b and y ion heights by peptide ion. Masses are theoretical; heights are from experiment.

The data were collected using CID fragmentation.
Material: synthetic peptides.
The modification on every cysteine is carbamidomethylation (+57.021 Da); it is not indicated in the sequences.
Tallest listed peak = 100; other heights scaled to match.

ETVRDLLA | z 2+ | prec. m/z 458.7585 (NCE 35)
203.139	21	y(2)
316.223	2	y(3)
343.713	2	y(6)^2
357.693	6	b(6)^2
414.235	100	b(7)^2
431.250	5	y(4)
486.267	3	b(4)
587.351	5	y(5)
601.294	3	b(5)
686.420	5	y(6)
714.378	22	b(6)
827.462	10	b(7)

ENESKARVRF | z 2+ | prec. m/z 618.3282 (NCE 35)
244.093	2	b(2)
322.187	2	y(2)
388.748	3	y(6)^2
421.256	3	y(3)
432.264	43	y(7)^2
496.785	7	y(8)^2
535.789	100	b(9)^2
553.807	58	y(9)^2
577.357	3	y(4)
588.262	5	b(5)
648.394	2	y(5)
815.401	3	b(7)
914.469	2	b(8)

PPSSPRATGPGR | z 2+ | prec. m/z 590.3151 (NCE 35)
175.119	9	y(1)
195.113	8	b(2)
282.145	8	b(3)
311.669	5	b(6)^2
329.193	7	y(3)
369.177	15	b(4)
386.215	16	y(4)
397.711	9	b(8)^2
406.230	23	y(8)^2
426.222	5	b(9)^2
449.746	10	y(9)^2
474.749	5	b(10)^2
487.262	20	y(5)
493.262	41	y(10)^2
503.259	7	b(11)^2
541.789	100	y(11)^2
558.299	59	y(6)
622.331	16	b(6)
693.368	5	b(7)
714.401	5	y(7)
794.416	36	b(8)
811.453	13	y(8)
851.437	8	b(9)
898.485	5	y(9)
985.517	5	y(10)
1005.511	38	b(11)
1082.570	3	y(11)

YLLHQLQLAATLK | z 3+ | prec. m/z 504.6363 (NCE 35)
260.197	2	y(2)
277.155	11	b(2)
308.705	3	y(6)^2
361.245	3	y(3)
372.734	2	y(7)^2
384.724	7	b(6)^2
429.276	2	y(8)^2
432.282	12	y(4)
448.753	20	b(7)^2
493.306	4	y(9)^2
527.298	3	b(4)
540.814	5	b(9)^2
561.835	7	y(10)^2
576.332	1	b(10)^2
616.403	37	y(6)
618.377	100	y(11)^2
626.856	2	b(11)^2
655.356	3	b(5)
674.919	11	y(12)^2
744.461	10	y(7)
768.440	5	b(6)
896.499	6	b(7)
985.604	2	y(9)

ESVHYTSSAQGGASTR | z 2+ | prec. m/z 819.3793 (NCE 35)
276.167	1	y(2)
363.199	5	y(3)
417.707	1	y(9)^2
434.236	2	y(4)
453.209	16	b(4)
491.257	5	y(5)
548.279	22	y(6)
616.273	28	b(5)
661.808	58	y(13)^2
676.337	19	y(7)
681.800	4	b(14)^2
711.342	9	y(14)^2
717.320	11	b(6)
747.374	15	y(8)
754.858	8	y(15)^2
804.352	6	b(7)
834.406	23	y(9)
891.384	3	b(8)
921.438	42	y(10)
962.421	6	b(9)
1022.486	100	y(11)
1090.480	11	b(10)
1147.501	3	b(11)
1185.549	67	y(12)
1204.523	2	b(12)
1275.560	4	b(13)
1322.608	6	y(13)
1463.640	1	b(15)

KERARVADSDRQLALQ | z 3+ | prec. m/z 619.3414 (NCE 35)
243.145	1	b(4)^2
260.160	4	y(2)
321.196	4	b(5)^2
370.730	3	b(6)^2
406.248	3	b(7)^2
414.246	5	b(3)
463.762	100	b(8)^2
465.754	3	y(8)^2
485.283	2	b(4)
507.278	2	b(9)^2
564.791	56	b(10)^2
572.340	2	y(5)
608.320	25	y(11)^2
642.842	3	b(11)^2
721.889	6	y(13)^2
728.441	27	y(6)
740.453	4	b(6)
763.413	2	b(13)^2
798.932	7	b(14)^2
799.940	4	y(14)^2
811.490	3	b(7)
843.468	3	y(7)
855.474	21	b(15)^2
864.461	2	y(15)^2
926.517	2	b(8)
930.500	49	y(8)
1045.527	2	y(9)
1116.564	1	y(10)
1215.633	2	y(11)

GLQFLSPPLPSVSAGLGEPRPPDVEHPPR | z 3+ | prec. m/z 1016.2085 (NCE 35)
446.240	1	b(4)
559.324	4	b(5)
646.356	8	b(6)
648.844	1	y(11)^2
734.394	2	y(6)
905.963	1	y(17)^2
953.545	4	b(9)
999.014	3	y(19)^2
1047.540	4	y(20)^2
1152.608	7	y(22)^2
1201.135	100	y(23)^2
1244.651	57	y(24)^2
1301.193	10	y(25)^2
1374.727	6	y(26)^2

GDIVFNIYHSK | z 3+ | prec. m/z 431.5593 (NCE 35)
173.056	6	b(2)
286.140	10	b(3)
381.201	3	y(6)^2
385.208	6	b(4)
454.735	78	y(7)^2
504.269	100	y(8)^2
532.277	2	b(5)
534.267	2	y(4)
560.811	46	y(9)^2

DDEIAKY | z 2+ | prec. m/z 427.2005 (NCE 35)
182.081	73	y(1)
231.061	42	b(2)
310.176	33	y(2)
312.174	3	y(5)^2
336.664	10	b(6)^2
360.104	51	b(3)
369.687	2	y(6)^2
381.213	100	y(3)
473.188	58	b(4)
494.297	56	y(4)
544.225	62	b(5)
623.340	56	y(5)
672.320	63	b(6)

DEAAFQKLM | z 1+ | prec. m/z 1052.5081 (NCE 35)
316.114	3	b(3)
387.151	7	b(4)
391.237	7	y(3)
519.296	3	y(4)
534.219	8	b(5)
662.278	14	b(6)
666.364	6	y(5)
737.401	5	y(6)
790.373	10	b(7)
808.439	10	y(7)
903.457	100	b(8)
937.481	13	y(8)

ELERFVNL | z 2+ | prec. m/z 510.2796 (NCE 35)
243.134	6	b(2)
246.145	100	y(2)
345.213	9	y(3)
372.177	3	b(3)
444.732	58	b(7)^2
492.282	52	y(4)
528.278	6	b(4)
648.383	11	y(5)
675.346	6	b(5)
774.414	59	b(6)
777.425	17	y(6)
888.457	11	b(7)
890.509	3	y(7)

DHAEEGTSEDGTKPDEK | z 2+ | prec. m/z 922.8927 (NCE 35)
276.155	15	y(2)
324.130	19	b(3)
391.182	7	y(3)
453.173	23	b(4)
488.235	71	y(4)
582.215	33	b(5)
615.231	3	b(12)^2
616.330	15	y(5)
639.237	11	b(6)
717.378	9	y(6)
727.805	2	b(14)^2
740.285	20	b(7)
761.331	5	y(14)^2
774.399	100	y(7)
785.319	21	b(15)^2
796.850	34	y(15)^2
827.317	18	b(8)
849.840	30	b(16)^2
865.379	91	y(16)^2
889.426	18	y(8)
956.359	16	b(9)
1018.469	8	y(9)
1071.386	74	b(10)
1105.501	25	y(10)
1128.408	6	b(11)
1206.548	8	y(11)
1229.455	20	b(12)
1263.570	62	y(12)
1357.550	37	b(13)
1392.613	33	y(13)
1521.655	14	y(14)
1569.630	55	b(15)
1592.692	10	y(15)

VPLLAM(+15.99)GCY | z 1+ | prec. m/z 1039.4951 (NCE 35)
342.112	8	y(2)
399.133	7	y(3)
423.297	12	b(4)
494.334	37	b(5)
546.169	27	y(4)
617.206	65	y(5)
641.369	62	b(6)
698.391	38	b(7)
730.290	54	y(6)
843.374	18	y(7)
858.421	100	b(8)
940.427	62	y(8)